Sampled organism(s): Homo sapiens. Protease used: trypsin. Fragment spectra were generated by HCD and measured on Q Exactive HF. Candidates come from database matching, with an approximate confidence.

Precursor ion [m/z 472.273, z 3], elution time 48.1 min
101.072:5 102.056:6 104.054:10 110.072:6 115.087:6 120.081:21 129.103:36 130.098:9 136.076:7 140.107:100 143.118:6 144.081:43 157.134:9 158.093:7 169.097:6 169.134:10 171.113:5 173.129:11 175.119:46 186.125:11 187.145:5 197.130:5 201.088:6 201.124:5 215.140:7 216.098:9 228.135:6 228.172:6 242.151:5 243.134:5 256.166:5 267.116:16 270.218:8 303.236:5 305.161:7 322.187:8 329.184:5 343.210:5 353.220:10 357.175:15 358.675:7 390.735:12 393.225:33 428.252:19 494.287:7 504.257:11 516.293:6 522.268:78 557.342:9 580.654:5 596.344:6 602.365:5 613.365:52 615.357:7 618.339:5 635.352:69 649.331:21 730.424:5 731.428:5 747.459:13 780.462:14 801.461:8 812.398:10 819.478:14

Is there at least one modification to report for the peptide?
Affirmative: propionylation on K7.

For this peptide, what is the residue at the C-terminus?
Arginine, symbol R.

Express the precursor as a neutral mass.
1413.797 Da. Working: subtract the proton mass 1.00728 from the m/z, then multiply by 3.

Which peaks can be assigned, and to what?
| m/z | ion |
|---|---|
| 102.056 | immonium E |
| 120.081 | immonium F |
| 158.093 | y1-NH3 |
| 175.119 | y1 |
| 228.172 | b2 |
| 305.161 | y2-NH3 |
| 322.187 | y2 |
| 329.184 | int(KAE) |
| 353.220 | int(PAK[+56.0262]) |
| 390.735 | b7++ |
| 393.225 | y3 |
| 428.252 | b4 |
| 494.287 | y8++ |
| 504.257 | y4-H2O |
| 522.268 | y4 |
| 596.344 | b6 |
| 635.352 | y5 |
| 780.462 | b7 |
| 801.461 | y6-H2O |
| 819.478 | y6 |

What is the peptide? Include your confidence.
* VKAEPAK[+56.0262]IEAFR | probable

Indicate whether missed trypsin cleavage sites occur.
1 missed, following K2.